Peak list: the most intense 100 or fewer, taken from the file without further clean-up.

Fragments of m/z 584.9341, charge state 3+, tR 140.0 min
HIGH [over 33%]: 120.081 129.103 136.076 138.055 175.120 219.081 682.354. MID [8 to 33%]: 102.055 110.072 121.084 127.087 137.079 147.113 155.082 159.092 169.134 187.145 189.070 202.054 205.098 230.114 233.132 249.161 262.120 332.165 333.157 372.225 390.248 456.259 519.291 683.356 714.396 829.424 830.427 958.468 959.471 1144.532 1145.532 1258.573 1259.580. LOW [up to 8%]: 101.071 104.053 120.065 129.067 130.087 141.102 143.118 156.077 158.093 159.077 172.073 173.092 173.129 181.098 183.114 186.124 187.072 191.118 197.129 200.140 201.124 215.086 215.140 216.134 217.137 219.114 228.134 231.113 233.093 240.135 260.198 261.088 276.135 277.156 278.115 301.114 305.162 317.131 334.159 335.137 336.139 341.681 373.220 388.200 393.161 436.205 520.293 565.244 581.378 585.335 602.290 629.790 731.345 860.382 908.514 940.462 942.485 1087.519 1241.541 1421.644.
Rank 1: AM[+15.9949]IYNGEEFYT[+27.9949]SKR [0.90]
Modifications: oxidation on M2 and formylation on T11
Precursor error: -1.1 ppm
Matched intensity: 55%
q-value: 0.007
Measured neutral mass: 1751.780 Da
Residues the ladder does not order: A1-M2, S12-K13
Ions assigned:
ion	m/z
imm. E	102.055
imm. M	104.053
imm. F	120.081
imm. F 13C	121.084
imm. Y	136.076
imm. Y 13C	137.079
b2-CH4SO	155.082
y1-NH3	158.093
internal GE-CO	159.077
internal NG	172.073
y1	175.120
internal GE	187.072
internal SK	216.134
b2	219.081
internal IY-CO	249.161
internal IY	277.156
internal YN	278.115
internal NGE	301.114
b3	332.165
internal YNG	335.137
y5++	341.681
y3-NH3	373.220
y3	390.248
y4	519.291
y4 13C	520.293
y10++	629.790
y5	682.354
y5 13C	683.356
y6	829.424
y6 13C	830.427
b8-CH4SO	860.382
y7-H2O	940.462
y7	958.468
y7 13C	959.471
y8	1087.519
y9	1144.532
y9 13C	1145.532
y10-NH3	1241.541
y10	1258.573
y10 13C	1259.580
y11	1421.644

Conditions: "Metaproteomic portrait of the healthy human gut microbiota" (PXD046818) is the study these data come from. The sample: organism: human gut metagenome; material: feces; clinical group: healthy. The protease used was trypsin. Measured on orbitrap (HCD).